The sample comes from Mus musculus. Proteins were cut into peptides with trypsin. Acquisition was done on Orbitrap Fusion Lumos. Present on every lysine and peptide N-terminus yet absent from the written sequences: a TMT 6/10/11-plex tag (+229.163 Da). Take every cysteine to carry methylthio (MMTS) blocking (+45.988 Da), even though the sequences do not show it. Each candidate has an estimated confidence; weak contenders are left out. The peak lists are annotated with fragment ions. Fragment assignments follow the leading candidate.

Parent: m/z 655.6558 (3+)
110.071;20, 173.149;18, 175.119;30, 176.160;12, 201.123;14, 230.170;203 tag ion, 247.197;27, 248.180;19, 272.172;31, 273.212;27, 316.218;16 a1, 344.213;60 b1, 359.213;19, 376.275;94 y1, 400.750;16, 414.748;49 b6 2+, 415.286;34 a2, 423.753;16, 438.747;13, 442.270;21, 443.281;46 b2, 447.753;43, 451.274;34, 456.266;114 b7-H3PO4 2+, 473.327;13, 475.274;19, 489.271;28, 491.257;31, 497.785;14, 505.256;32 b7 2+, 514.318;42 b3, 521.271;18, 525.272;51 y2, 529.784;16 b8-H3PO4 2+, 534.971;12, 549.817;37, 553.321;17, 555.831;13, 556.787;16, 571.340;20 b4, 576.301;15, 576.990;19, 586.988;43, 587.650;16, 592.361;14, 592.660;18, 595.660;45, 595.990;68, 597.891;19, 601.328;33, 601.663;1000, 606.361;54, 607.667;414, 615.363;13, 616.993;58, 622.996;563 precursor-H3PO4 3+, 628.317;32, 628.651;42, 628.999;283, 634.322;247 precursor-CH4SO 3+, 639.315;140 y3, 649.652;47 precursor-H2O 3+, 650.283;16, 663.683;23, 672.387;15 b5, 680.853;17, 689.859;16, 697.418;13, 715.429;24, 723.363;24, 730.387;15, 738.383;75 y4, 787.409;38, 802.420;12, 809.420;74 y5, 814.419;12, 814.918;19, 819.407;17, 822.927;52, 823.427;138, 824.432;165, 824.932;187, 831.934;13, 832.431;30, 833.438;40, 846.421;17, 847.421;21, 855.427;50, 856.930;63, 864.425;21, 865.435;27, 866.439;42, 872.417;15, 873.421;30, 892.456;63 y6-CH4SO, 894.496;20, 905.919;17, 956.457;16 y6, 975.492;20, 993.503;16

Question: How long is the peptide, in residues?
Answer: 13 residues in total.

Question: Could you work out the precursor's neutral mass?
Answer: First m/z − 1.00728, then × 3: 1963.946 Da.

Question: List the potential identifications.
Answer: NVAGTRT(ph)M(ox)AVNCK
Certainty: firm, 98%
Runners-up: n/a